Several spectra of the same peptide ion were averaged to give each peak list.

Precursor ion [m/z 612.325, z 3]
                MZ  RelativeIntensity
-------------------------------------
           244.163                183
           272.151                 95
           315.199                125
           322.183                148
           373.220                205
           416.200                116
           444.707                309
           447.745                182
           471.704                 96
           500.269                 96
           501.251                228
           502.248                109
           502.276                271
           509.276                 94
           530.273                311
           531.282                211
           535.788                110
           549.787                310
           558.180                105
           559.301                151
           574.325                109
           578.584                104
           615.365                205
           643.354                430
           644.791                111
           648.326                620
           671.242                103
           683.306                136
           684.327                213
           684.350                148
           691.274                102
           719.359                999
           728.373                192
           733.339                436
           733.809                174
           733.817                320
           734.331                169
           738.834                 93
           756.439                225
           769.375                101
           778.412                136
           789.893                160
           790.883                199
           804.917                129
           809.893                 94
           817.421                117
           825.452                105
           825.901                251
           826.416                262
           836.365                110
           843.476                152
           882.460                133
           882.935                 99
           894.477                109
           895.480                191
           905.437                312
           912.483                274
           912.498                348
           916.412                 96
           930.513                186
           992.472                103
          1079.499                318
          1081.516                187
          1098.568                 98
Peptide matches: {"AIAHHLISSWAFEGAPK": "99%"}
Elemental formula: C86H127N23O22
Calculated mass: 1833.9526 Da
Share of listed intensity explained: 55%
Backbone bonds with an ion: 12 of 16
Order not fixed by the main ion series: A3-H5, E13-G14, P16-K17
What each peak is: [(244.163, "y2"), (315.199, "y3"), (322.183, "b6++"), (444.707, "y8-NH3++"), (501.251, "y5"), (502.248, "y5 M+1"), (502.276, "a5"), (530.273, "b5"), (531.282, "b5 M+1"), (549.787, "b10-H2O++"), (615.365, "a6"), (643.354, "b6"), (648.326, "y6"), (719.359, "y7"), (756.439, "b7"), (825.452, "b8-H2O"), (825.901, "y15++"), (826.416, "y15++ M+1"), (843.476, "b8"), (882.460, "y16++"), (905.437, "y8"), (912.498, "b9-H2O"), (930.513, "b9"), (992.472, "y9"), (1079.499, "y10"), (1098.568, "b10-H2O")]

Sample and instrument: Organism: Zea mays. The fragmentation method was CID.